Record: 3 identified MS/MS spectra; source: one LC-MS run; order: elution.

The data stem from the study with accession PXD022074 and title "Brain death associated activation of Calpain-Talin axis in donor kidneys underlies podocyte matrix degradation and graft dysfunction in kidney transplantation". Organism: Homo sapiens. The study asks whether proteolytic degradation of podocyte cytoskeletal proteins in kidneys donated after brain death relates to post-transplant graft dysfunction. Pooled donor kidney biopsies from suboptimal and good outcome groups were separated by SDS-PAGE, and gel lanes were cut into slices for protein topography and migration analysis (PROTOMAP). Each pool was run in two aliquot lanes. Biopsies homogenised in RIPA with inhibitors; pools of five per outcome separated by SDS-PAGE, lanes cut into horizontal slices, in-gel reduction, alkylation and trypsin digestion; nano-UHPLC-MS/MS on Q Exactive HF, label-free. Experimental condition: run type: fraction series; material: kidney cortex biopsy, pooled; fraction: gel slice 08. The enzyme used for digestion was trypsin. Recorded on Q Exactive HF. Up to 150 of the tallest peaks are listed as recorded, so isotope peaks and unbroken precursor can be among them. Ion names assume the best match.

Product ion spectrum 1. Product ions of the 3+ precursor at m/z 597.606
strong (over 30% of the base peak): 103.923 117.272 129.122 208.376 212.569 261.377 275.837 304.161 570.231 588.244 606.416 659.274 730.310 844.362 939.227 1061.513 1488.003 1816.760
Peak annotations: y2 +ER = 304.161, y9 = 1061.513, b5 = 588.244, b6 +A = 659.274, b7 +A = 730.310, b8 +N = 844.362, b5-H2O = 570.231
Sequence: RDDNSAANNSANEKER (90%)
Mods: none
Intensity explained: 40%
Neutral mass: 1789.796 Da
Order taken from the database: R1-S5, N9-K14, E15-R16

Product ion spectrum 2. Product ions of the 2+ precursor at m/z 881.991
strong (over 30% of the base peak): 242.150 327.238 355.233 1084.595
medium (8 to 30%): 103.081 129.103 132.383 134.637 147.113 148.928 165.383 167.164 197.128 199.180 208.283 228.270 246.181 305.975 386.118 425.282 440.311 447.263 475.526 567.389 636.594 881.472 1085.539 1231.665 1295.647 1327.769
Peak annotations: y1 +K = 147.113, y2 +V = 246.181, y11 = 1295.647, b3 +AGL = 242.150, b4 +I = 355.233, y1-H2O = 129.103, y10-CH4SO = 1084.595, y11-CH4SO = 1231.665, a4 = 327.238
Sequence: AGLILFGNDDKM[+15.9949]LLVK (90%)
Mods: oxidation on M12
Intensity explained: 56%
Neutral mass: 1761.967 Da
Order taken from the database: A1-L3, F6-L14

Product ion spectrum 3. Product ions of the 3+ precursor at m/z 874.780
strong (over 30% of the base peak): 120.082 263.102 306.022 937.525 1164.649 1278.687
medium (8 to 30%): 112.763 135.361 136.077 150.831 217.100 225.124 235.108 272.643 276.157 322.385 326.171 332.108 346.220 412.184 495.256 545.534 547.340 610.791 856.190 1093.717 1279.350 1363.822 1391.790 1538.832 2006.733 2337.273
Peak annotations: y4 = 547.340, y7 +LNY = 937.525, y10 +GGI = 1164.649, y11 +N = 1278.687, y12 +L = 1391.790, y13 +F = 1538.832, b2 +FD = 263.102, a2 = 235.108, internal DTD = 332.108, internal TYF = 412.184, Imm-F = 120.082, Imm-Y = 136.077
Sequence: FDTDVELTYFLNGGILNYMIRK (90%)
Mods: none
Intensity explained: 63%
Neutral mass: 2621.318 Da
Order taken from the database: F1-D2, T3-Y9, G13-I15, L16-Y18, M19-K22